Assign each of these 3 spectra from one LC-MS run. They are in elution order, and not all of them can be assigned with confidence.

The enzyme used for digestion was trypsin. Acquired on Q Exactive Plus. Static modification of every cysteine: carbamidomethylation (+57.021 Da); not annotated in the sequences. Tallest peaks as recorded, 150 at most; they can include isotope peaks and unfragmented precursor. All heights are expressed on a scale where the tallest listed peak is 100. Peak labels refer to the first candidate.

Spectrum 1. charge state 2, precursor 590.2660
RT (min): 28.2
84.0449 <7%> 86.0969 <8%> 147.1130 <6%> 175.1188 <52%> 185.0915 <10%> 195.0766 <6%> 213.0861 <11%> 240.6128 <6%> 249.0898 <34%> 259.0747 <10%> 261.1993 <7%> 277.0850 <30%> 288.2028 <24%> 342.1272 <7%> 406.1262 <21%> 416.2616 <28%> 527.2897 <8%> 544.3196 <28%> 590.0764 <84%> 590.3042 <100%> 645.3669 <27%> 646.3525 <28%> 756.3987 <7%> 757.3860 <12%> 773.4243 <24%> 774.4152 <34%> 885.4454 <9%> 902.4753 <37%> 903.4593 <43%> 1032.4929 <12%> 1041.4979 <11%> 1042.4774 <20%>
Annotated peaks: 175.12 = y1; 288.20 = y2; 416.26 = y3; 544.32 = y4; 645.37 = y5; 774.42 = y6; 903.46 = y7; 1032.49 = y8; 277.09 = b2; 406.13 = b3; 527.29 = y4-NH3; 756.40 = y6-H2O; 757.39 = y6-NH3; 885.45 = y7-H2O; 213.09 = b2-CH4SO; 259.07 = b2-H2O; 342.13 = b3-CH4SO; 249.09 = a2; 84.04 = immonium E-H2O; 86.10 = immonium L/I
Top hit: M[+15.9949]EEQ[+0.9840]TQQIR
Reliability: 0.70
Alternative assignments: M[+15.9949]EEQTQ[+0.9840]QIR - 0.10; something else - 0.20
The peaks do not settle the modification site.

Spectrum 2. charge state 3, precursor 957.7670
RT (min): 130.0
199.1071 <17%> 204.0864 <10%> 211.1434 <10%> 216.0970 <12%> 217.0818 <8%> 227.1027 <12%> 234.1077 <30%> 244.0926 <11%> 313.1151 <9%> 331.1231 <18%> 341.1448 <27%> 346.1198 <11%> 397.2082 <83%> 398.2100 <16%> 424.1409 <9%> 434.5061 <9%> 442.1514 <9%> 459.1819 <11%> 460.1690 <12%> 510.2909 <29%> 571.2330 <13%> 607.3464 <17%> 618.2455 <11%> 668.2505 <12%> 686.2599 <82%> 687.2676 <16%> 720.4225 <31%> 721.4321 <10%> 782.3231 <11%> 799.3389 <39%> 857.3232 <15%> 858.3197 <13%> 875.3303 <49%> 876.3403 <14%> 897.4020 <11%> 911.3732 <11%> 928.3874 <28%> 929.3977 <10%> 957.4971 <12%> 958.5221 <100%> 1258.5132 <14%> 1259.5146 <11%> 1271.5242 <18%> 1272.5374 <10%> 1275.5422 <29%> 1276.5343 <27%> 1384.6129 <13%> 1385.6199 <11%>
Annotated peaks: 234.11 = y2; 1275.54 = y11; 618.25 = b6; 875.33 = b8; 1271.52 = b12; 1384.61 = b13; 216.10 = y2-H2O; 217.08 = y2-NH3; 331.12 = y3-NH3; 459.18 = y4-H2O; 460.17 = y4-NH3; 1258.51 = y11-NH3; 857.32 = b8-H2O; 341.14 = PEN internal; 346.12 = SEE internal; 397.21 = PALD internal; 510.29 = PALDL internal; 571.23 = PENTE internal; 607.35 = PALDLP internal; 686.26 = PENTED internal; 398.21 = PALD internal M+1; 687.27 = PENTED internal M+1; 858.32 = b8-H2O M+1; 876.34 = b8 M+1; 1259.51 = y11-NH3 M+1; 1272.54 = b12 M+1; 1385.62 = b13 M+1
Top hit: ASEESNEQPALDLPIPENTEDIENTN with an M+2 precursor
Reliability: 0.60
Alternative assignments: something else - 0.40

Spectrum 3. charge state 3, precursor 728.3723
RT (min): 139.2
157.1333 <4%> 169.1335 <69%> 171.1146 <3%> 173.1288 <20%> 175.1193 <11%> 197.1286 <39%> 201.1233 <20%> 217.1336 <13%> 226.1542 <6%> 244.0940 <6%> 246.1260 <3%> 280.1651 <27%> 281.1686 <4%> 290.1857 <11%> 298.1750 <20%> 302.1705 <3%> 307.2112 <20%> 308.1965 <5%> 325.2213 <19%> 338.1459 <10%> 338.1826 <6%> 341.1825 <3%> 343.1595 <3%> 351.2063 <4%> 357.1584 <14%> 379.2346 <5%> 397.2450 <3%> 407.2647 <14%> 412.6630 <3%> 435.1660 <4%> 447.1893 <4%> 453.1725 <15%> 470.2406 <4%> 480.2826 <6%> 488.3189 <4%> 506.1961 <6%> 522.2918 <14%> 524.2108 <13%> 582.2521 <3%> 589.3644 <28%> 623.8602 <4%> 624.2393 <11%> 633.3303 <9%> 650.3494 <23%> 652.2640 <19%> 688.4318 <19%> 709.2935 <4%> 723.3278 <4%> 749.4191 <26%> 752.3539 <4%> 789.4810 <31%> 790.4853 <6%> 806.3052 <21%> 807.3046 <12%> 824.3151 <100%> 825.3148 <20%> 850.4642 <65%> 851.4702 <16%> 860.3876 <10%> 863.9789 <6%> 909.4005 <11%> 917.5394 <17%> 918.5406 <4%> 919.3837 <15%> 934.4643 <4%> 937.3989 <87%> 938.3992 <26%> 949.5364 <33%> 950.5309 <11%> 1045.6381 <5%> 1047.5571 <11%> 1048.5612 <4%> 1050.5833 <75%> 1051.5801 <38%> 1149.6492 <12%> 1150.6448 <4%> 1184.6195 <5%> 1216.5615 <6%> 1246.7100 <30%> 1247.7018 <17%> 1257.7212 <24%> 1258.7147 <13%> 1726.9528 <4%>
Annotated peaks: 407.26 = y3; 522.29 = y4; 650.35 = y5; 749.42 = y6; 850.46 = y7; 949.54 = y8; 1050.58 = y9; 1149.65 = y10; 1246.71 = y11; 623.86 = y11 2+; 338.15 = b3; 453.17 = b4; 524.21 = b5; 652.26 = b6; 709.29 = b7; 824.32 = b8; 412.66 = b8 2+; 937.40 = b9; 633.33 = y5-NH3; 435.17 = b4-H2O; 506.20 = b5-H2O; 806.31 = b8-H2O; 919.38 = b9-H2O; 1216.56 = b12-H2O; 909.40 = a9; 169.13 = PV-CO internal; 173.13 = VT-CO internal; 197.13 = PV internal; 201.12 = VT internal; 244.09 = QD internal; 280.17 = PVT-H2O internal; 298.18 = PVT internal; 302.17 = TVT internal; 343.16 = VQD internal; 397.25 = PVTV internal; 281.17 = PVT-H2O internal M+1; 807.30 = b8-H2O M+1; 825.31 = b8 M+1; 851.47 = y7 M+1; 938.40 = b9 M+1; 1051.58 = y9 M+1; 1150.64 = y10 M+1
Top hit: EAHDAQGDIPVTVTVQDFLK
Reliability: 0.99
Alternative assignments: n/a
Modified residues: none
Calculated monoisotopic mass: 2182.0906 Da
Precursor error: +2.0 ppm